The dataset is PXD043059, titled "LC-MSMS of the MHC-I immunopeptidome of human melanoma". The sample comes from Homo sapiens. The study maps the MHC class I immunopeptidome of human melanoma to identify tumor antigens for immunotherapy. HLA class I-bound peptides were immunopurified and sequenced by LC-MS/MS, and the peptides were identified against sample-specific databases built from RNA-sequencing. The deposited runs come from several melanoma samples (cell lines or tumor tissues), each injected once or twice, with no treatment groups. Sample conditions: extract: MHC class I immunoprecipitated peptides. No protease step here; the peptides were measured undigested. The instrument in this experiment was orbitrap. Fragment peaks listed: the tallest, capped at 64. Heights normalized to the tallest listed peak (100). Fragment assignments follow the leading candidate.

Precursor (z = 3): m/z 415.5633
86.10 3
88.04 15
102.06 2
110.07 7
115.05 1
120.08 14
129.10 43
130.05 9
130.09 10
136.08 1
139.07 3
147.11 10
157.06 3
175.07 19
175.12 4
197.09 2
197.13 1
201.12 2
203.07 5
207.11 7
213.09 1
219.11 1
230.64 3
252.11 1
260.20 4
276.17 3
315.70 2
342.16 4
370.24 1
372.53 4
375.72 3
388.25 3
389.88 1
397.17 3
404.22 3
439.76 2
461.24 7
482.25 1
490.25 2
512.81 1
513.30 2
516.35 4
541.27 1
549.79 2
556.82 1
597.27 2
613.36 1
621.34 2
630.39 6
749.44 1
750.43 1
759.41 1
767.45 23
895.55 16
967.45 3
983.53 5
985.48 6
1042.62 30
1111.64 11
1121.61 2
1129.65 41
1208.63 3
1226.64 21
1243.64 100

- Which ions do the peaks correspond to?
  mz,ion
147.11,y1 +K
260.20,y2 +L
388.25,y3 +Q
516.35,y4 +K
630.39,y5 +N
315.70,y5²⁺
767.45,y6 +H
895.55,y7 +K
1042.62,y8 +F
1129.65,y9 +S
203.07,b2 +DS
985.48,b8
549.79,b9²⁺ +L
129.10,y1-H2O
130.09,y1-NH3
370.24,y3-H2O
613.36,y5-NH3
750.43,y6-NH3
375.72,y6-NH3²⁺
439.76,y7-NH3²⁺
513.30,y8-NH3²⁺
1111.64,y9-H2O
556.82,y9-NH3²⁺
597.27,b5-H2O
88.04,a1
175.07,a2
252.11,int(HN)
276.17,int(FK)
86.10,immonium L/I
110.07,immonium H
120.08,immonium F

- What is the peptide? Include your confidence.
  DSFKHNKQLK (near certain)

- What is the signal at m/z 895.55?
  The peak at m/z 895.55 belongs to y7, i.e. the last 7 residues (KHNKQLK), charge 1+.